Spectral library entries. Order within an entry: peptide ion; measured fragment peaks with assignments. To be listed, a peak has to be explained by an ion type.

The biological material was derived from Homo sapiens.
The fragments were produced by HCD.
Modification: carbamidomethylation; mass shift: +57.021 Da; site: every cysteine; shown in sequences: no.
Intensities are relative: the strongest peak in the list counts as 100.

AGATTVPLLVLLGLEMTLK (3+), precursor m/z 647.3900
104.053 [16%] [Imm-M]
129.066 [14%] [b(2)]
129.103 [21%] [y(1)-H2O]
130.087 [8%] [y(1)-NH3]
147.113 [32%] [y(1)]
171.113 [16%] [internal LG]
173.129 [23%] [internal TV-CO]
183.114 [7%] [internal TV-H2O]
183.150 [7%] [internal PL-CO]
199.182 [30%] [internal LL-CO]
201.124 [16%] [internal TV]
211.145 [26%] [internal PL]
227.176 [18%] [internal LL]
260.198 [15%] [y(2)]
324.228 [21%] [internal PLL]
423.299 [9%] [internal VPLL]
483.258 [22%] [b(6)-H2O]
492.287 [16%] [y(4)]
621.331 [9%] [y(5)]
711.402 [8%] [b(8)]
734.412 [19%] [y(6)]
791.436 [100%] [y(7)]
806.477 [22%] [b(9)-H2O]
824.491 [16%] [b(9)]
904.524 [46%] [y(8)]
1017.601 [26%] [y(9)]
1116.671 [8%] [y(10)]
Assignment confidence: 0.99